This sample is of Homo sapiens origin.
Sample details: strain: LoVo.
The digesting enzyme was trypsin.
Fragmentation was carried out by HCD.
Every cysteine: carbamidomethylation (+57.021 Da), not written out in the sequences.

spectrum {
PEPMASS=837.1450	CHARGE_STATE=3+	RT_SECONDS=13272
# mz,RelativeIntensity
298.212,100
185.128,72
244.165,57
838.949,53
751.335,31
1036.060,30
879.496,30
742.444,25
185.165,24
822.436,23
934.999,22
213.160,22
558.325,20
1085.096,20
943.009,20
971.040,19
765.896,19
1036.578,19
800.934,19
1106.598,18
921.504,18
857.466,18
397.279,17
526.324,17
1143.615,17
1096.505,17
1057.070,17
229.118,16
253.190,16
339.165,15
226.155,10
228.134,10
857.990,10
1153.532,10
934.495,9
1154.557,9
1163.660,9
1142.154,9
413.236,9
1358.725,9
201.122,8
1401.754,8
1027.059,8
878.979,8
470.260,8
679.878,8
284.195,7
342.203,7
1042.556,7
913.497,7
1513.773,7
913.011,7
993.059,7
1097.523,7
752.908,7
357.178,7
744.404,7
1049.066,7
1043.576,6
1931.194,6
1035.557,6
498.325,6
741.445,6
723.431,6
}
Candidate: ALLVEVQLLESK(carb)TYHALSNLPK
Probability: 0.85
PTMs: carbamylation on K12
Error: +7.2 ppm
Share of listed intensity explained: 58%
Protein: 26S proteasome non-ATPase regulatory subunit 11 (PSMD11, O00231)
Order taken from the database: A1-L2, S11-K12, A16-L17, S18-L20, P21-K22
Annotation:
| m/z | ion |
|---|---|
| 298.212 | b3 |
| 185.128 | b2 |
| 244.165 | y2 |
| 879.496 | y8 |
| 742.444 | y7 |
| 185.165 | internal LV-CO |
| 822.436 | y14++ |
| 213.160 | internal LV |
| 558.325 | y5 |
| 943.009 | y16++ |
| 765.896 | y13++ |
| 1106.598 | y19++ |
| 397.279 | b4 |
| 526.324 | b5 |
| 1143.615 | y10 |
| 1057.070 | y18++ |
| 229.118 | internal VE |
| 339.165 | internal EVQ-H2O |
| 226.155 | y2-H2O |
| 228.134 | internal VQ |
| 934.495 | y16-NH3++ |
| 201.122 | internal LS |
| 1401.754 | y12 |
| 878.979 | y15++ |
| 470.260 | internal EVQL |
| 342.203 | internal LVE |
| 1042.556 | y9 |
| 1513.773 | y13-NH3 |
| 357.178 | internal EVQ |
| 498.325 | a5 |
Probable co-eluting peptide: LGTLATALLAFPSVGPTFPTYYAH, 3+, precursor 836.78. Ions: b8 741.445, y6 751.335, y9 1096.505, y10 1153.532